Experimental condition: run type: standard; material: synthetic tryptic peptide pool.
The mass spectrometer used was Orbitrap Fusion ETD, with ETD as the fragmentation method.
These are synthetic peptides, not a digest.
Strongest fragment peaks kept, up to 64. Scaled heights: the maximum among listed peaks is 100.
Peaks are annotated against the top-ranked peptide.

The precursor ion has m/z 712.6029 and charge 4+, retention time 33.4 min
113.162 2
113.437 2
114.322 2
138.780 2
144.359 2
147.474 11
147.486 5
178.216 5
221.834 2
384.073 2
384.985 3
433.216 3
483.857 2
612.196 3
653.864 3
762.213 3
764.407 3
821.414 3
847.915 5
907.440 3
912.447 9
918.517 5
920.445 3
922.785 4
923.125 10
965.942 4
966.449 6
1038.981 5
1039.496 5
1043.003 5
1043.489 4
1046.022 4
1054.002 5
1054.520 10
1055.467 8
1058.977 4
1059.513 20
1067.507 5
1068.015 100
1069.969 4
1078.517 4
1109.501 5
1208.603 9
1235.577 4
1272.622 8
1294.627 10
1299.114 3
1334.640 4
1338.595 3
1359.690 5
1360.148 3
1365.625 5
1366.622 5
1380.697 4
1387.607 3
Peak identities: z4 (433.216), z7 +AFI (764.407), z8 +G (821.414), z17 2+ (965.942), z19 2+ +GE (1058.977), z20 2+ +T (1109.501), c8 (918.517), c11 2+ +KPY (653.864), c14 2+ +NC[Carbamidomethyl]N (847.915), c15 2+ +E (912.447), c18 2+ +FGG (1043.003), c19 2+ +A (1078.517), c21 2+ +FI (1208.603), c22 2+ +Q (1272.622), z17 2+ M+1 (966.449)
Top hit: HLIIHTGEKPYNC[Carbamidomethyl]NEFGGAFIQSSK
ID confidence: 90%
Chemical formula: C127H191N35O38S; Theoretical neutral mass: 2846.3810 Da; Intensity explained: 21%; Bonds covered: 11 of 24; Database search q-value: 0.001; Neutral mass: 2846.382 Da